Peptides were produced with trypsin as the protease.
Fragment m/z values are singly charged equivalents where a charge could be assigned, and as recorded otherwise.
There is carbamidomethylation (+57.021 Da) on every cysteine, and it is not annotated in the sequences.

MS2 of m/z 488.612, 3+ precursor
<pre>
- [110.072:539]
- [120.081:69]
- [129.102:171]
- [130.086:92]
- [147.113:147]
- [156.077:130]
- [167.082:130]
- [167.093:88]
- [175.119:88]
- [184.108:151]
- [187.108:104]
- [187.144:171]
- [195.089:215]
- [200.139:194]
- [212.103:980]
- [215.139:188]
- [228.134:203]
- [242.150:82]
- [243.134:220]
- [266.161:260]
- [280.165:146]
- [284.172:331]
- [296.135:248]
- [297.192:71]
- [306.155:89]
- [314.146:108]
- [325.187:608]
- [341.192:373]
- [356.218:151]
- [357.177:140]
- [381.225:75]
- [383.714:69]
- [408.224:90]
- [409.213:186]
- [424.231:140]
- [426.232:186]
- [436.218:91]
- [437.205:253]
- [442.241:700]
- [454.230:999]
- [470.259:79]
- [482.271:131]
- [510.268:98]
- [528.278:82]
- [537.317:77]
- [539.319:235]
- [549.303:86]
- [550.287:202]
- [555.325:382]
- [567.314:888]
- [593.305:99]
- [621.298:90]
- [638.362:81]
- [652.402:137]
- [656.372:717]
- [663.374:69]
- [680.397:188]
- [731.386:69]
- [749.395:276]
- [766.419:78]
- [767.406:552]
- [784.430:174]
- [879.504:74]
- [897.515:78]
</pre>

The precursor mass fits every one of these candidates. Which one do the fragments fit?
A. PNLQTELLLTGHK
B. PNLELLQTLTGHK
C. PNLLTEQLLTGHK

Which one? B, PNLELLQTLTGHK. In terms of matched b and y ions, the counts are 7 for A, 13 for B and 8 for C.

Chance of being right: 0.99
What each peak is: 147.113 = y1, 284.172 = y2, 341.192 = y3, 442.241 = y4, 555.325 = y5, 656.372 = y6, 784.430 = y7, 897.515 = y8, 212.103 = b2, 325.187 = b3, 454.230 = b4, 567.314 = b5, 680.397 = b6, 129.102 = y1-H2O, 130.086 = y1-NH3, 266.161 = y2-H2O, 424.231 = y4-H2O, 537.317 = y5-H2O, 638.362 = y6-H2O, 766.419 = y7-H2O, 767.406 = y7-NH3, 383.714 = y7-H2O^2+, 879.504 = y8-H2O, 436.218 = b4-H2O, 437.205 = b4-NH3, 549.303 = b5-H2O, 550.287 = b5-NH3, 663.374 = b6-NH3, 184.108 = a2, 297.192 = a3, 426.232 = a4, 539.319 = a5, 652.402 = a6, 167.093 = int. GH-CO, 187.144 = int. TL-CO, 195.089 = int. GH, 200.139 = int. NL-CO, 215.139 = int. TL, 228.134 = int. NL, 242.150 = int. LQ, 243.134 = int. LE, 296.135 = int. TGH, 356.218 = int. LEL, 357.177 = int. NLE, 470.259 = int. NLEL, 110.072 = imm(H)